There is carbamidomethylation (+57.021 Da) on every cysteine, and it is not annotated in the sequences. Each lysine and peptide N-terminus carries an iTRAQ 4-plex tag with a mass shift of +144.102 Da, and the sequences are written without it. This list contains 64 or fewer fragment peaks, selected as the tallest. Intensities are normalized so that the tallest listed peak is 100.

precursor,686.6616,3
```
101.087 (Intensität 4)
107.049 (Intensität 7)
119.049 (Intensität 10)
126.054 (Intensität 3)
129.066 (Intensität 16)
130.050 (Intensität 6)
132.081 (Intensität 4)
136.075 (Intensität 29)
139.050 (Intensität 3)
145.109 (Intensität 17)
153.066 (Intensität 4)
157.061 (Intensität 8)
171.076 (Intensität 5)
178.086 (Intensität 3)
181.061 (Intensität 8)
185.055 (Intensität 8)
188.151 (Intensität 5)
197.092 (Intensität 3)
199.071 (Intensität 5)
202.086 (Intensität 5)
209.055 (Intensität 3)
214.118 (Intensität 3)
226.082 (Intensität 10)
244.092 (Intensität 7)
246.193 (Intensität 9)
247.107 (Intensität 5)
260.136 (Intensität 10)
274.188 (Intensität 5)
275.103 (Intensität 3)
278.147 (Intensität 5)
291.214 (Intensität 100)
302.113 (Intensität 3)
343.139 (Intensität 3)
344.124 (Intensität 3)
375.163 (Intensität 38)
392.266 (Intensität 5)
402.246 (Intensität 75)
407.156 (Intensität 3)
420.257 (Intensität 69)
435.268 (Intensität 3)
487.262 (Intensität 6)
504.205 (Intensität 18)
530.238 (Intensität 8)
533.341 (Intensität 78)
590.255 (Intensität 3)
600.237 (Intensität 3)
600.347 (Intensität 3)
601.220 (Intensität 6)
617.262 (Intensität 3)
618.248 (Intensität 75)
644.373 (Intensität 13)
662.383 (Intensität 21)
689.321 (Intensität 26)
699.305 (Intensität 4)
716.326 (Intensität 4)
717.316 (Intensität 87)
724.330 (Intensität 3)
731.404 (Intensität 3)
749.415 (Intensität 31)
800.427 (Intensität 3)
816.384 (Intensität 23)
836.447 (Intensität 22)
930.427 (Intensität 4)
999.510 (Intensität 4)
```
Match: DN(deam)ENVVNEYSSELEK (confidence 99%)
Chemical formula: C81[13C]6H136N20[15N]2O35 | Calculated monoisotopic mass: 2056.9680 Da | Error: -2.5 ppm | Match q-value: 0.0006 | Protein match: Fibrinogen beta chain (FGB, P02675) | Measured neutral mass: 2056.963 Da
Fragment matches: 136.075 is imm Y, 145.109 is whole tag, 214.118 is internal NV, 226.082 is internal EN-H2O, 244.092 is internal EN, 260.136 is b1, 274.188 is y1-NH3, 291.214 is y1, 375.163 is b2, 402.246 is y2-H2O, 407.156 is internal NEY, 420.257 is y2, 504.205 is b3, 533.341 is y3, 590.255 is a4, 600.237 is b4-H2O, 601.220 is b4-NH3, 618.248 is b4, 644.373 is y4-H2O, 662.383 is y4, 689.321 is a5, 699.305 is b5-H2O, 717.316 is b5, 731.404 is y5-H2O, 749.415 is y5, 816.384 is b6, 836.447 is y6, 930.427 is b7, 999.510 is y7

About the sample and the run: Organism: Homo sapiens. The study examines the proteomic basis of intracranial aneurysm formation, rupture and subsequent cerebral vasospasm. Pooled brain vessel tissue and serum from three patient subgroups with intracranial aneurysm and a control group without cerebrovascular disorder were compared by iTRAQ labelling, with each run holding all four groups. Protease for the digest: trypsin. Measured on LTQ Orbitrap (HCD).